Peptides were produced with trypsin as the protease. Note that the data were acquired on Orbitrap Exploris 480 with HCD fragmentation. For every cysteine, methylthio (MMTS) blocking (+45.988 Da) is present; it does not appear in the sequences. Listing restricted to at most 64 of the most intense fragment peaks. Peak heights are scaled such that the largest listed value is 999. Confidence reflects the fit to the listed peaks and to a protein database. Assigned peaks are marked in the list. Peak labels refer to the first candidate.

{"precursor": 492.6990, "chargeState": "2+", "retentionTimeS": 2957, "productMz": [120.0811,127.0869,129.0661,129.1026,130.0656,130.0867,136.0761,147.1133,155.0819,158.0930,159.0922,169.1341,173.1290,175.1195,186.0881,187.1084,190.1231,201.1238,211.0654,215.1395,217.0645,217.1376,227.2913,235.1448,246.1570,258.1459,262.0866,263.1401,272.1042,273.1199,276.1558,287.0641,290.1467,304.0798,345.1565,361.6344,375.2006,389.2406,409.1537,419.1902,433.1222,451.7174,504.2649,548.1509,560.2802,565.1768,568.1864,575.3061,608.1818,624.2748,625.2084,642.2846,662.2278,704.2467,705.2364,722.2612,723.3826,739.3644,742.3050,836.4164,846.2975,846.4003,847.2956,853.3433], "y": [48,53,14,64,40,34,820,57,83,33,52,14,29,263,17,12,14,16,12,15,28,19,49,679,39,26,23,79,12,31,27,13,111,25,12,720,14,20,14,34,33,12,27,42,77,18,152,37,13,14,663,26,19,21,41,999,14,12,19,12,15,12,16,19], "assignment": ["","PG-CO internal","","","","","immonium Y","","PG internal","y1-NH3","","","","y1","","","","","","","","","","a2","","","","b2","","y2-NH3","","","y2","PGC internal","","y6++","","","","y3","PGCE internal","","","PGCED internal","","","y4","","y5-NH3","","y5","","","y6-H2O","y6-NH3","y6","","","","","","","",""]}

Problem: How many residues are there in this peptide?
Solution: The peptide has 8 residues.

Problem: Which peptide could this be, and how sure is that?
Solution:
* YVPGCEDR: 99%

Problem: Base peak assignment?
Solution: mz=722.2612; ion=y6; description=the last 6 residues (PGCEDR), charge 1+

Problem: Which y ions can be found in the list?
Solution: y1, y2, y3, y4, y5 and y6.